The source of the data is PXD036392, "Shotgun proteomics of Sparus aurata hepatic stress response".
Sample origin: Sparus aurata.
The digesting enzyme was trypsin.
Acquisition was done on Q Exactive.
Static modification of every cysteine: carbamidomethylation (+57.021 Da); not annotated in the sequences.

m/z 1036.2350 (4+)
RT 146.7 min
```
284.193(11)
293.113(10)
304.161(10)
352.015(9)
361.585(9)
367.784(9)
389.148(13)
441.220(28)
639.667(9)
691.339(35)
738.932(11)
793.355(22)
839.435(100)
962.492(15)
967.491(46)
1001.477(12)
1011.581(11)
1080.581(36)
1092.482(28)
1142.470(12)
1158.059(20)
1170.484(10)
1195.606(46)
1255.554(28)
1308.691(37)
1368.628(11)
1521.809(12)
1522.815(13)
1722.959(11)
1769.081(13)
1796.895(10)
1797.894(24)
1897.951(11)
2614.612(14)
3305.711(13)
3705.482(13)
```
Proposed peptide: LLYECNPMAYIMEQAGGMATTGSMNVLDIQPTSIHER 90%
PTMs: only the fixed ones
Formula: C176H281N47O58S5
Calculated mass: 4140.9087 Da
Mass error: +0.5 ppm
Bond coverage: 15 of 36
Measured neutral mass: 4140.911 Da
Ions assigned: 293.113: int(YE); 304.161: y2; 389.148: int(MEQ); 441.220: y3; 793.355: b6; 839.435: y7; 967.491: y8; 1080.581: y9; 1092.482: b9; 1158.059: y22++; 1195.606: y10; 1255.554: b10; 1308.691: y11; 1368.628: b11; 1521.809: y13; 1522.815: y13 13C; 1796.895: y16; 1897.951: y17